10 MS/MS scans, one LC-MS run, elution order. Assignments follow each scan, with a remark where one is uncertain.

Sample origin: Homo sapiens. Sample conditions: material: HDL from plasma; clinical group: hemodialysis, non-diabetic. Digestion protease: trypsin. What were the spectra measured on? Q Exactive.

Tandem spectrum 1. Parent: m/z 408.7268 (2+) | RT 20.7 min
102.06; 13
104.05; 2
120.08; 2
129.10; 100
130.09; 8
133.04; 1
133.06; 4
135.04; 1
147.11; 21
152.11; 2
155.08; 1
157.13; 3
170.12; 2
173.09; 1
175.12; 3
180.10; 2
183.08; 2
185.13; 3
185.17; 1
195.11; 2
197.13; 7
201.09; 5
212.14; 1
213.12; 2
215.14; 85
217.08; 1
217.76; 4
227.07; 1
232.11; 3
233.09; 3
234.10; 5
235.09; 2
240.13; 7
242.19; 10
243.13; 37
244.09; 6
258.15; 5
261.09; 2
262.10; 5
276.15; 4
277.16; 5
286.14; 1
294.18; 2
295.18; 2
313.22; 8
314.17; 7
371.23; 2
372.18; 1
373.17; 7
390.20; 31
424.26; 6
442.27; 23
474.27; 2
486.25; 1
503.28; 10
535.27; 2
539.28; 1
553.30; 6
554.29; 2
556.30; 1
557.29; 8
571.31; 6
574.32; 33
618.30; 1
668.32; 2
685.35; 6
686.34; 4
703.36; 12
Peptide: IEALNEK - 99%
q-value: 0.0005
From protein: Spectrin alpha chain, erythrocytic 1 (SPTA1, P02549)
Location: 1903-1909
Residues whose order the peaks leave open: none
Peak assignments:
147.11 → y1 +K
276.15 → y2 +E
390.20 → y3 +N
503.28 → y4 +L
574.32 → y5 +A
703.36 → y6 +E
243.13 → b2 +IE
314.17 → b3 +A
129.10 → y1-H2O
130.09 → y1-NH3
258.15 → y2-H2O
372.18 → y3-H2O
373.17 → y3-NH3
486.25 → y4-NH3
556.30 → y5-H2O
557.29 → y5-NH3
685.35 → y6-H2O
686.34 → y6-NH3
215.14 → a2
157.13 → AL-CO internal
173.09 → EA-CO internal
183.08 → EA-H2O internal
185.13 → AL internal
201.09 → EA internal
244.09 → NE internal
102.06 → immonium E

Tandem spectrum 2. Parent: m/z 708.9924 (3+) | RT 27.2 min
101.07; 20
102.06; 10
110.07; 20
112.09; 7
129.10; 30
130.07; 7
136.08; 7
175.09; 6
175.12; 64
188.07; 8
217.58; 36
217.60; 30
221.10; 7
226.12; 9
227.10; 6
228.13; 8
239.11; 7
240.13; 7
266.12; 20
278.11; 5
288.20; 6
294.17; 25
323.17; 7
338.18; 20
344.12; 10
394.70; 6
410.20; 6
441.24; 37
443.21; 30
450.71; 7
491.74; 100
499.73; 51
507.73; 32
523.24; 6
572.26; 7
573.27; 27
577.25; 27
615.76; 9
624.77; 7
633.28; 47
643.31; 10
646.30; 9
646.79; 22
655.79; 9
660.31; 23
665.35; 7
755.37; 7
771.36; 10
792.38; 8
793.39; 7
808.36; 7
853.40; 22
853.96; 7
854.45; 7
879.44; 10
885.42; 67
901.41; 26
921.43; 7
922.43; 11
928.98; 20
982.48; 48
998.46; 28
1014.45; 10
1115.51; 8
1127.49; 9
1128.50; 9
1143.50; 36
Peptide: EAQKWNQPWLEFDM(+15.99)MR - 50%; alternatively EAQKWNQPWLEFDMM(+15.99)R - 40%
From protein: Large ribosomal subunit protein bL19m (MRPL19, P49406)
Location: 256-271
Peak assignments, assuming the first:
175.12 → y1 +R
227.10 → y3(2+) +M(+15.99)M
1143.50 → y8
572.26 → y8(2+)
998.46 → y15(2+)
885.42 → b7
443.21 → b7(2+)
982.48 → b8 +P
491.74 → b8(2+)
901.41 → b14-H2O(2+)
102.06 → a1
101.07 → immonium Q
112.09 → immonium R-NH3

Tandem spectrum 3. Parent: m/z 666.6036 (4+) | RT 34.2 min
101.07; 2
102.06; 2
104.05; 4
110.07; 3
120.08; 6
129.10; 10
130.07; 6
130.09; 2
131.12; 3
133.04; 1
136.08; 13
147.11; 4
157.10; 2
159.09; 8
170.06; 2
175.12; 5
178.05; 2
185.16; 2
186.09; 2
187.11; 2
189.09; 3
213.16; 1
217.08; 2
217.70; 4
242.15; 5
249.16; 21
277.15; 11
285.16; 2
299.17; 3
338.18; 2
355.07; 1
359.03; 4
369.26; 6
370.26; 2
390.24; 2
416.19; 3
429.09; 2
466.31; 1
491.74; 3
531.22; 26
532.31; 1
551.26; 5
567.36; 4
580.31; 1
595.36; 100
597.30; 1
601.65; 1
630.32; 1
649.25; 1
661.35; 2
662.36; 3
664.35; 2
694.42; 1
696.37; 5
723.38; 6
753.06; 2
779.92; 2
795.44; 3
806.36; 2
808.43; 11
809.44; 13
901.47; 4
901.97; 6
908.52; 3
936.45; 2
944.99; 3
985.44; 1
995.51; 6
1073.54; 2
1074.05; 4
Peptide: YILQGVTSWGLGC(+57.02)ARPNKPGVYAR - 90%
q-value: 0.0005
From protein: Apolipoprotein(a) (LPA, P08519)
Location: 2002-2025
Residues whose order the peaks leave open: Y1-I2, G5-V6, G12-K18, P19-A23
Peak assignments:
175.12 → y1 +R
662.36 → y6
723.38 → y13(2+)
779.92 → y14(2+) +L
808.43 → y15(2+) +G
901.47 → y16(2+) +W
944.99 → y17(2+) +S
630.32 → y17(3+)
995.51 → y18(2+) +T
1073.54 → y20(2+) +GV
277.15 → b2 +YI
390.24 → b3 +L
249.16 → a2
285.16 → QGV internal
299.17 → LQG internal
101.07 → immonium Q
133.04 → immonium C(cam)
136.08 → immonium Y
159.09 → immonium W
901.97 → y16(2+) isotope
1074.05 → y20(2+) isotope
Probable co-eluting peptide: LVRPEVDVM(+15.99)C(+57.02)TAFHDNEETFLK, 4+, precursor 667.32. Ions: y1 147.11, b2 213.16, b3 369.26, b4 466.31, b5 595.36, b6 694.42, b8 908.52

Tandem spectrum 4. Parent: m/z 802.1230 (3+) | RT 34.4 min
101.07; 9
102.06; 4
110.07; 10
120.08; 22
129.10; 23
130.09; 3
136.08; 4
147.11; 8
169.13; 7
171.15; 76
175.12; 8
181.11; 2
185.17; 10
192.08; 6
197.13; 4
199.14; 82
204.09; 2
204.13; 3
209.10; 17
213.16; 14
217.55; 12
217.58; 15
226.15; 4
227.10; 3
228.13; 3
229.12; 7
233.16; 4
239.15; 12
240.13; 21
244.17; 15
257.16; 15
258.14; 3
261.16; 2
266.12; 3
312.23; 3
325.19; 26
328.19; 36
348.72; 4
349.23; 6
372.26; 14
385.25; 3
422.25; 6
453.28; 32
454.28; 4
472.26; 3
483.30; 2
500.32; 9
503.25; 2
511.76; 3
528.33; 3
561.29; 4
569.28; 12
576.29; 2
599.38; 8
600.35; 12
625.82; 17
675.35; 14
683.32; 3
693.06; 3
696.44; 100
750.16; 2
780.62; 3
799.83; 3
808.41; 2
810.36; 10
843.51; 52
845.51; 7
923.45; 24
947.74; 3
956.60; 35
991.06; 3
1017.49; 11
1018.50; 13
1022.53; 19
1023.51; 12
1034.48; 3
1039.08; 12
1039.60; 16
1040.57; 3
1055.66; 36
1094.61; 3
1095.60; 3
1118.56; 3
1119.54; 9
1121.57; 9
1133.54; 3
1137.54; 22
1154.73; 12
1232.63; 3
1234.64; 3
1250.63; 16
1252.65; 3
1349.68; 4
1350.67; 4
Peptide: VVEPPEKDDQLVVLFPVQKPK - 99%
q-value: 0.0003
From protein: Proline-rich acidic protein 1 (PRAP1, Q96NZ9)
Location: 49-69
Residues whose order the peaks leave open: P4-Q10
Peak assignments:
147.11 → y1 +K
244.17 → y2 +P
372.26 → y3 +K
500.32 → y4 +Q
599.38 → y5 +V
696.44 → y6 +P
348.72 → y6(2+)
843.51 → y7 +F
422.25 → y7(2+)
956.60 → y8 +L
1055.66 → y9 +V
528.33 → y9(2+)
1154.73 → y10 +V
1039.08 → y18(2+)
693.06 → y18(3+)
199.14 → b2 +VV
328.19 → b3 +E
1137.54 → b10
569.28 → b10(2+)
1250.63 → b11 +L
625.82 → b11(2+)
1349.68 → b12 +V
675.35 → b12(2+)
129.10 → y1-H2O
130.09 → y1-NH3
226.15 → y2-H2O
483.30 → y4-NH3
1094.61 → y19-H2O(2+)
1119.54 → b10-H2O
1232.63 → b11-H2O
171.15 → a2
169.13 → PV-CO internal
185.17 → LV-CO internal
197.13 → PV internal
213.16 → LV internal
227.10 → EP internal
228.13 → VQ internal
229.12 → VE internal
233.16 → LF-CO internal
240.13 → EK-H2O internal
257.16 → QK internal
258.14 → EK internal
261.16 → LF internal
312.23 → LVV internal
325.19 → PVQ internal
453.28 → PVQK internal
101.07 → immonium Q
102.06 → immonium E
120.08 → immonium F

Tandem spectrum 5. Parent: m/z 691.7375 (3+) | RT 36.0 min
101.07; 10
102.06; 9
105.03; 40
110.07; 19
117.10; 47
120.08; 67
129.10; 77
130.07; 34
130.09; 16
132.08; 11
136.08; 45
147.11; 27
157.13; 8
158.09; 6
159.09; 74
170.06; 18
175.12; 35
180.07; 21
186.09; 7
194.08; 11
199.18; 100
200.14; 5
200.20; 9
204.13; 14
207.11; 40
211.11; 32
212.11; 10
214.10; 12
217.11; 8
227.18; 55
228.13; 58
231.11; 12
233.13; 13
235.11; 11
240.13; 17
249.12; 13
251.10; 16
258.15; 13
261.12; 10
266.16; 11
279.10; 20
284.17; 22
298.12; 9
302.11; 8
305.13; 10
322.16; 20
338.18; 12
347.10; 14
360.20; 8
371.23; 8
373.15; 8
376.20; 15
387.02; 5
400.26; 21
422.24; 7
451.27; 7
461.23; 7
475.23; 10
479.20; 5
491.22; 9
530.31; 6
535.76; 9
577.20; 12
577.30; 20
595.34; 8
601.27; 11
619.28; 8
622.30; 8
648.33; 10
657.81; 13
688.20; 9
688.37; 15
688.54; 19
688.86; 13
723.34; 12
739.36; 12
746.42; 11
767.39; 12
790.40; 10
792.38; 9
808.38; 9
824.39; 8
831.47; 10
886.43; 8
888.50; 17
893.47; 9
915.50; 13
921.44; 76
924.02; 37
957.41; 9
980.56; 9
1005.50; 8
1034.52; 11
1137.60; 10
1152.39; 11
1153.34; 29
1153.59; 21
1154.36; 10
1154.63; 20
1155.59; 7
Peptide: ILANGLLQLGHGLKDFVHK - 99%
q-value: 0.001
From protein: Angiopoietin-related protein 3 (ANGPTL3, Q9Y5C1)
Location: 45-63
Residues whose order the peaks leave open: G5-L6, L7-L9, G10-D15, F16-V17
Peak assignments:
147.11 → y1 +K
284.17 → y2 +H
530.31 → y4 +FV
1137.60 → y10
746.42 → y13(2+) +LQL
831.47 → y15(2+) +GL
888.50 → y16(2+) +N
924.02 → y17(2+) +A
980.56 → y18(2+) +L
227.18 → b2 +IL
129.10 → y1-H2O
130.09 → y1-NH3
266.16 → y2-H2O
915.50 → y17-NH3(2+)
451.27 → b5-H2O
199.18 → a2
101.07 → immonium Q
110.07 → immonium H
120.08 → immonium F

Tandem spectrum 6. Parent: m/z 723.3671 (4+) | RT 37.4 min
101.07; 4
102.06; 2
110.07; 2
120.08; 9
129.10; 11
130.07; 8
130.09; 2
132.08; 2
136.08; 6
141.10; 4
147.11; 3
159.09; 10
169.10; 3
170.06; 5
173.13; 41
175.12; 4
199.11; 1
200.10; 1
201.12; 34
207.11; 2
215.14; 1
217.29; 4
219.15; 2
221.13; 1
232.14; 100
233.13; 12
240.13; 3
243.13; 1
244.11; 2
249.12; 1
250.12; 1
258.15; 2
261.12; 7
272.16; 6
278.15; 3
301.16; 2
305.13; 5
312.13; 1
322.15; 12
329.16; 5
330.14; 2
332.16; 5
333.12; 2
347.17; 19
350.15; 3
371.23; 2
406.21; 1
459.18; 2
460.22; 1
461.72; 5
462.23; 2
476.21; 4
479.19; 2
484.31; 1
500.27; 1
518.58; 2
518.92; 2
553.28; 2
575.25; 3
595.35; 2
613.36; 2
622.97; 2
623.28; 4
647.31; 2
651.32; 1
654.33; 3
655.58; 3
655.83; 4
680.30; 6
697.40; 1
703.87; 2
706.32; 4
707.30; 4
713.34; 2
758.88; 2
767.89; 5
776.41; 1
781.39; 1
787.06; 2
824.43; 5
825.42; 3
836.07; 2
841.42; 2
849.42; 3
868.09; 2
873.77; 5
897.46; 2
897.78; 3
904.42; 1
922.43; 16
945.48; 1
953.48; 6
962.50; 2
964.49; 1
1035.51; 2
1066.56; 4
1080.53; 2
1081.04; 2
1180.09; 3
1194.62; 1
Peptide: SLAPYAQDTQEKLNHQLEGLTFQMK - 99%
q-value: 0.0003
From protein: Apolipoprotein A-IV (APOA4, P06727)
Location: 222-246
Residues whose order the peaks leave open: S1-L2, A6-Q7, D8-H15, G19-L20
Peak assignments:
147.11 → y1 +K
278.15 → y2 +M
406.21 → y3 +Q
553.28 → y4 +F
654.33 → y5 +T
824.43 → y7 +GL
953.48 → y8 +E
1066.56 → y9 +L
1194.62 → y10 +Q
1080.53 → y18(2+)
1180.09 → y20(2+) +AQ
787.06 → y20(3+)
841.42 → y21(3+) +Y
873.77 → y22(3+) +P
655.58 → y22(4+)
897.46 → y23(3+) +A
201.12 → b2 +SL
272.16 → b3 +A
129.10 → y1-H2O
130.09 → y1-NH3
261.12 → y2-NH3
904.42 → b16-NH3(2+)
173.13 → a2
332.16 → APY internal
371.23 → EKL internal
460.22 → PYAQ internal
575.25 → PYAQD internal
101.07 → immonium Q
102.06 → immonium E
110.07 → immonium H
120.08 → immonium F
136.08 → immonium Y
655.83 → y22(4+) isotope
1081.04 → y18(2+) isotope

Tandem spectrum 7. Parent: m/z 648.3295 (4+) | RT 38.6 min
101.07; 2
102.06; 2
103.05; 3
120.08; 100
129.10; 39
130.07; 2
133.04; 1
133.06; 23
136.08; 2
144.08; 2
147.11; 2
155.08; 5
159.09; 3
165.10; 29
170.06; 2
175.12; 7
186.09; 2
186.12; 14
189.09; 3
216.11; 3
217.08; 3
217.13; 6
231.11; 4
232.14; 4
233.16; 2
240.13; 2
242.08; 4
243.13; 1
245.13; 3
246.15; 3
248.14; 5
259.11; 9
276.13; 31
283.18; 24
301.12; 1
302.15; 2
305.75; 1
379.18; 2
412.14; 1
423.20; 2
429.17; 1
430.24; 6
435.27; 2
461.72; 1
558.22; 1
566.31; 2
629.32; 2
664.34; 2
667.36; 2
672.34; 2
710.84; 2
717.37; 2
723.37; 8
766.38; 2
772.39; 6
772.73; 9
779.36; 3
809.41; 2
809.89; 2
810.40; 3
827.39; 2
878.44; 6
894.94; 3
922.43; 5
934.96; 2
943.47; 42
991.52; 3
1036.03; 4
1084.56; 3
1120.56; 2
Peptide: FQFPGKPGIYTREELC(+57.02)TMFIR - 99%
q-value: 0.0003
From protein: Apolipoprotein B-100 (APOB, P04114)
Location: 4202-4222
Residues whose order the peaks leave open: F1-Q2, G5-K6, G8-I9, Y10-L15, F19-I20
Peak assignments:
175.12 → y1 +R
435.27 → y3 +FI
566.31 → y4 +M
667.36 → y5 +T
827.39 → y6 +C(+57.02)
809.89 → y12(2+)
894.94 → y14(2+) +GI
943.47 → y15(2+) +P
629.32 → y15(3+)
1036.03 → y17(2+) +GK
1084.56 → y18(2+) +P
723.37 → y18(3+)
772.39 → y19(3+) +F
276.13 → b2 +FQ
423.20 → b3 +F
934.96 → y15-NH3(2+)
259.11 → b2-NH3
248.14 → a2
155.08 → PG internal
186.12 → GK internal
217.13 → FP-CO internal
243.13 → EL internal
245.13 → FP internal
283.18 → PGK internal
302.15 → FPG internal
430.24 → FPGK internal
101.07 → immonium Q
102.06 → immonium E
120.08 → immonium F
133.04 → immonium C(cam)
136.08 → immonium Y
772.73 → y19(3+) isotope
810.40 → y12(2+) isotope

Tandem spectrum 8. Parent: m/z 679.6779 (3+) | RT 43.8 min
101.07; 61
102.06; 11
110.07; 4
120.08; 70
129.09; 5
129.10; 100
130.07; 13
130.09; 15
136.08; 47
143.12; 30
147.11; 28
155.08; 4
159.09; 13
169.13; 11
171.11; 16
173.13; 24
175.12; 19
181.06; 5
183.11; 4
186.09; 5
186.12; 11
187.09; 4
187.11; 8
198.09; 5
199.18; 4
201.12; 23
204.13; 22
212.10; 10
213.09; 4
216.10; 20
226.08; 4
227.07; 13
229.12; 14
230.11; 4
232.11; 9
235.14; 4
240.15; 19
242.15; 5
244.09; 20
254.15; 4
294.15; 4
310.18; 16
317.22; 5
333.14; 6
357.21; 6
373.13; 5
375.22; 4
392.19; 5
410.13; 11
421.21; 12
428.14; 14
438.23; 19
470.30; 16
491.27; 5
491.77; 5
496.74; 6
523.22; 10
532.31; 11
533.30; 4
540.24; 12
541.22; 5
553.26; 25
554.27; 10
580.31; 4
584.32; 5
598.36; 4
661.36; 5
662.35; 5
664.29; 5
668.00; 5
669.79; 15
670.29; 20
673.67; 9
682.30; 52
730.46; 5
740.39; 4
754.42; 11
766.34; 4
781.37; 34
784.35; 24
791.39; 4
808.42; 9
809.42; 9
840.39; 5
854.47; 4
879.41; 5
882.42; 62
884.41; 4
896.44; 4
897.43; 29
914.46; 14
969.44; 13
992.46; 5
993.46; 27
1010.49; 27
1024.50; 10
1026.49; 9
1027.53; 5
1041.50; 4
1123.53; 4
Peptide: QDNSIKDLLQTVEDQYK - 99%
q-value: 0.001
From protein: Angiopoietin-related protein 3 (ANGPTL3, Q9Y5C1)
Location: 171-187
Residues whose order the peaks leave open: Q1-D2, N3-I5, K6-L8, L9-Q10
Peak assignments:
147.11 → y1 +K
310.18 → y2 +Y
438.23 → y3 +Q
553.26 → y4 +D
682.30 → y5 +E
781.37 → y6 +V
882.42 → y7 +T
740.39 → y12(2+)
244.09 → b2 +QD
914.46 → b8
129.10 → y1-H2O
130.09 → y1-NH3
421.21 → y3-NH3
664.29 → y5-H2O
333.14 → y5-NH3(2+)
992.46 → y8-H2O
993.46 → y8-NH3
496.74 → y8-H2O(2+)
226.08 → b2-H2O
227.07 → b2-NH3
428.14 → b4-NH3
540.24 → b5-H2O
541.22 → b5-NH3
784.35 → b7-NH3
392.19 → b7-H2O(2+)
896.44 → b8-H2O
897.43 → b8-NH3
791.39 → b14-H2O(2+)
101.07 → a1
216.10 → a2
673.67 → p-H2O(3+)
173.13 → SI-CO internal
183.11 → SI-H2O internal
201.12 → SI internal
212.10 → QT-H2O internal
229.12 → DL internal
230.11 → QT internal
242.15 → LQ internal
357.21 → IKD internal
373.13 → EDQ internal
470.30 → IKDL internal
102.06 → immonium E
136.08 → immonium Y

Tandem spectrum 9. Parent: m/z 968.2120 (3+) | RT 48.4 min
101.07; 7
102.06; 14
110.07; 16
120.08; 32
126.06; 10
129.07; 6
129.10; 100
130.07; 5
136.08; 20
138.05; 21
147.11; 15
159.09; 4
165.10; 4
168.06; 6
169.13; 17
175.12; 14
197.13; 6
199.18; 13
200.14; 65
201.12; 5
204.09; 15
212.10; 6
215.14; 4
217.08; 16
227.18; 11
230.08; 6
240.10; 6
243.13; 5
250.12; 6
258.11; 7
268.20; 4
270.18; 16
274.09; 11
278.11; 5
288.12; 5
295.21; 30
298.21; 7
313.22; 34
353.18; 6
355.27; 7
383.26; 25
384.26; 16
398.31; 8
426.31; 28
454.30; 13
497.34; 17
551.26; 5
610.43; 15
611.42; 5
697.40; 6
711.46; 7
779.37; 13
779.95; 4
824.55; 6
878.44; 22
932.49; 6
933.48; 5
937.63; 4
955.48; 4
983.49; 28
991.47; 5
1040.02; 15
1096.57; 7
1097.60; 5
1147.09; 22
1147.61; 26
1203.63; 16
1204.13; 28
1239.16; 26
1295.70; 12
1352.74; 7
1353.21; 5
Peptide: AKLIALTLLGMGLALFRNHQSSYQTR - 90%
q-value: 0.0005
From protein: Serum paraoxonase/arylesterase 1 (PON1, P27169)
Location: 2-27
Residues whose order the peaks leave open: A1-K2, G10-T25
Peak assignments:
175.12 → y1 +R
983.49 → y17(2+)
1040.02 → y18(2+) +L
1096.57 → y19(2+) +L
1147.09 → y20(2+) +T
1203.63 → y21(2+) +L
1239.16 → y22(2+) +A
1295.70 → y23(2+) +I
200.14 → b2 +AK
313.22 → b3 +L
426.31 → b4 +I
497.34 → b5 +A
610.43 → b6 +L
711.46 → b7 +T
824.55 → b8 +L
937.63 → b9 +L
295.21 → b3-H2O
398.31 → a4
197.13 → LT-H2O internal
199.18 → LI-CO internal
215.14 → LT internal
227.18 → LI internal
298.21 → LIA internal
355.27 → KLI internal
101.07 → immonium Q
110.07 → immonium H
120.08 → immonium F
136.08 → immonium Y
1204.13 → y21(2+) isotope

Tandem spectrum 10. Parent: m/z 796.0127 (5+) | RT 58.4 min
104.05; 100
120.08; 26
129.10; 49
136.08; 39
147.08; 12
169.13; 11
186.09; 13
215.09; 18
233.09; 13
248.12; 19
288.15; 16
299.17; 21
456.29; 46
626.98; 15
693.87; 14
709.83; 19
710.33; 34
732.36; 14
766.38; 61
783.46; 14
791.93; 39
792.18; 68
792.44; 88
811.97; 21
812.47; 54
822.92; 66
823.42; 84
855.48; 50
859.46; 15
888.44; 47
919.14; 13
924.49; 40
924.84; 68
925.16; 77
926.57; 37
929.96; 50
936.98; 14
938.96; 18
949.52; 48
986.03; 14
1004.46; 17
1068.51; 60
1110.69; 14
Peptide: ERGRDGAIDLGYDLLMTMAGMSGGPMGLAISAALKPALR - 90%
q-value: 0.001
From protein: Apolipoprotein F (APOF, Q13790)
Location: 212-250
Residues whose order the peaks leave open: E1-A7, I8-D13, M18-A19, G24-L28, A29-I30, S31-K35, P36-R39
Peak assignments:
456.29 → y4
926.57 → y9
1110.69 → y11 +AI
783.46 → y16(2+)
811.97 → y17(2+) +G
855.48 → y18(2+) +S
949.52 → y20(2+) +GM
248.12 → b7(3+)
709.83 → b13(2+)
766.38 → b14(2+) +L
822.92 → b15(2+) +L
888.44 → b16(2+) +M
938.96 → b17(2+) +T
1068.51 → b20(2+) +MAG
929.96 → b17-H2O(2+)
215.09 → MT-H2O internal
233.09 → MT internal
104.05 → immonium M
136.08 → immonium Y
823.42 → b15(2+) isotope